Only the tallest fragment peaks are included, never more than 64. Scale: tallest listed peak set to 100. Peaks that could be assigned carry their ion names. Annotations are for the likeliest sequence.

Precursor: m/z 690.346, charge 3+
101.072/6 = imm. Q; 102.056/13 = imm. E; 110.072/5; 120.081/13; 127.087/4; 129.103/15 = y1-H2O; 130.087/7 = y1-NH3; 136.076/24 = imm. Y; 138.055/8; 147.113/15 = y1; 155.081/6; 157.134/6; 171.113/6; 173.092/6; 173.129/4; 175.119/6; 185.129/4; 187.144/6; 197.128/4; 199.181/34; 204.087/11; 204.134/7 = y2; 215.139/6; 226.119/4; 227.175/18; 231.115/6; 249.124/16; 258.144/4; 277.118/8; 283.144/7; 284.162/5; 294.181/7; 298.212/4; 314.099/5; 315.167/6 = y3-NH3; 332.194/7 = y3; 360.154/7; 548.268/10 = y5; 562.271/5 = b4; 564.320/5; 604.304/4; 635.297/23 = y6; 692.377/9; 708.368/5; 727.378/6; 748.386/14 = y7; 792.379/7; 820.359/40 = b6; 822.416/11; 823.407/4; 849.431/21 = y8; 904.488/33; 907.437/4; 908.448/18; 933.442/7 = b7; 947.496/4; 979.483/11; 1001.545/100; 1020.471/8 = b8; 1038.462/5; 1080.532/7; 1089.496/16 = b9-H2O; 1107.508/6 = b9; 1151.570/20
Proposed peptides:
1. RYQNEELSSLTLSSEQGK 99%
Formula: C86H141N25O34
Calculated mass: 2068.0073 Da
Cleavages seen: 12 of 17

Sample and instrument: Taxonomy: Trypanosoma brucei. Sample conditions: material: cells; time: bloodstream form. Digestion of the proteins employed trypsin. Note that the instrument was Q Exactive. Fragment m/z values are singly charged equivalents where a charge could be assigned, and as recorded otherwise.